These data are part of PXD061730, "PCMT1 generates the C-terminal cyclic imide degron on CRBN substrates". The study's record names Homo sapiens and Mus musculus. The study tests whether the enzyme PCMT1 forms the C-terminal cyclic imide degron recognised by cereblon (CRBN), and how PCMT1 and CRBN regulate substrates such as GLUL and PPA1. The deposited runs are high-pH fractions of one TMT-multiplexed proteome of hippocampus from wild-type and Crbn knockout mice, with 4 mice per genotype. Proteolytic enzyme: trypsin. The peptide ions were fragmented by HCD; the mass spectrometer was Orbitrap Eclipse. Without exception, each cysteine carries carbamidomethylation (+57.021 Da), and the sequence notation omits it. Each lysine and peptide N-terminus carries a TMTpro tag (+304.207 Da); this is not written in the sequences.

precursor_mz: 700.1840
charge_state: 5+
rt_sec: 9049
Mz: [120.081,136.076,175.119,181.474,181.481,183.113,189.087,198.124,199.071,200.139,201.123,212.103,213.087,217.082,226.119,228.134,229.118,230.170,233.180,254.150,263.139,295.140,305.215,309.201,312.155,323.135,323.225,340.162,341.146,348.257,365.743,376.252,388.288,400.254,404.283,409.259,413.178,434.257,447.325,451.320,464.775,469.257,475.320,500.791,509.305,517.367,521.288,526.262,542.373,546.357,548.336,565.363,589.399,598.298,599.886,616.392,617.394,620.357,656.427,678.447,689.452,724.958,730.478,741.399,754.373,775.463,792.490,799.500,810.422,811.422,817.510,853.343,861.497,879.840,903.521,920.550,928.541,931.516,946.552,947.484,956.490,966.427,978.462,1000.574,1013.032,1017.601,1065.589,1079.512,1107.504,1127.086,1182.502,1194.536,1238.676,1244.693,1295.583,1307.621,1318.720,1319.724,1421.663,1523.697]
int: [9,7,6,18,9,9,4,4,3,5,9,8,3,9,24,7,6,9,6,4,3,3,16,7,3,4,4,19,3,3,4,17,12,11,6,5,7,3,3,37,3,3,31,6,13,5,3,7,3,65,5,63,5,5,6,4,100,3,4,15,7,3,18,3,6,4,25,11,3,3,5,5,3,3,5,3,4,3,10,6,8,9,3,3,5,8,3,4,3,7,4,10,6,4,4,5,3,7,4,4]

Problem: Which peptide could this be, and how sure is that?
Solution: AVAALSEISESHPNSNLLDLNPQNINK [0.99]

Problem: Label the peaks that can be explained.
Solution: internal LS-H2O at 183.11, internal SE-CO at 189.09, internal PQ-CO at 198.12, internal SE-H2O at 199.07, internal NL-CO at 200.14, internal LS at 201.12, internal PN at 212.10, internal SE at 217.08, internal PQ at 226.12, internal NL at 228.13, internal LD at 229.12, intact tag at 305.22, internal NPQ at 340.16, a1 at 348.26, b1 at 376.25, internal PNSN at 413.18, a2 at 447.33, y1 at 451.32, b2 at 475.32, y6-NH3++ at 500.79, y6++ at 509.31, internal PNSNL at 526.26, b3 at 546.36, y2-NH3 at 548.34, y2 at 565.36, a4 at 589.40, b4 at 617.39, y3 at 678.45, b5 at 730.48, y17+++ at 741.40, y4-NH3 at 775.46, y4 at 792.49, b6-H2O at 799.50, b6 at 817.51, y5-NH3 at 903.52, y5 at 920.55, b7-H2O at 928.54, b7 at 946.55, b16-H2O++ at 947.48, b16++ at 956.49, y6-NH3 at 1000.57, b17++ at 1013.03, y6 at 1017.60, b19++ at 1127.09

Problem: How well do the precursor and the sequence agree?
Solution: The computed m/z is 700.1836; the error is therefore +0.5 ppm.